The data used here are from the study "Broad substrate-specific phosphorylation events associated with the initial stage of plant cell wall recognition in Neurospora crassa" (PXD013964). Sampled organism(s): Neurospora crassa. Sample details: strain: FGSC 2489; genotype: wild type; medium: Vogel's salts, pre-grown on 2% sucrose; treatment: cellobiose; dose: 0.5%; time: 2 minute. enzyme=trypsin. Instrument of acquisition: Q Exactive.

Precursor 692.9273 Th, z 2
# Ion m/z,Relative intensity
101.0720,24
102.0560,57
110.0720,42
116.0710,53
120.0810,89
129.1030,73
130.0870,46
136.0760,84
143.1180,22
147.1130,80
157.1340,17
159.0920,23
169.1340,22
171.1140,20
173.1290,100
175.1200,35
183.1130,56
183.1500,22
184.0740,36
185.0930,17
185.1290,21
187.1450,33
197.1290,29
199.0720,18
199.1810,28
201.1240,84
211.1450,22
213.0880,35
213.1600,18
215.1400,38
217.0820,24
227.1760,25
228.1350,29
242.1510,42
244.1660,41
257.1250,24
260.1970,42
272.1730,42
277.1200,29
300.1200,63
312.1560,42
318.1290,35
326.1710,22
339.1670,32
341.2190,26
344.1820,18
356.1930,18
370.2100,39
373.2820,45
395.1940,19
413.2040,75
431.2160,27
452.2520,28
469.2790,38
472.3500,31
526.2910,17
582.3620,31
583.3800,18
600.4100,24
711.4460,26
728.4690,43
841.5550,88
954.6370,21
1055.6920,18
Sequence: LSETILQQVLLK [near certain]
Modified residues: none
Molecular formula: C63H113N15O19
Theoretical neutral mass: 1383.8337 Da
Share of listed intensity explained: 54%
Cleavages seen: 10 of 11
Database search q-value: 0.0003
Protein's organism: Neurospora crassa
Order taken from the database: L1-S2
Fragment matches:
y1: 147.1130
y2: 260.1970
y3: 373.2820
y4: 472.3500
y5: 600.4100
y6: 728.4690
y7: 841.5550
y8: 954.6370
y9: 1055.6920
b2: 201.1240
b4: 431.2160
y1-H2O: 129.1030
y1-NH3: 130.0870
y5-NH3: 583.3800
y6-NH3: 711.4460
b2-H2O: 183.1130
b3-H2O: 312.1560
b4-H2O: 413.2040
b5-H2O: 526.2910
a2: 173.1290
internal SET-H2O: 300.1200
internal SET: 318.1290
internal ETI-H2O: 326.1710
internal QVL: 341.2190
internal ETI: 344.1820
internal QQV: 356.1930
internal LQQ: 370.2100
internal LQQV: 469.2790
imm Q: 101.0720
imm E: 102.0560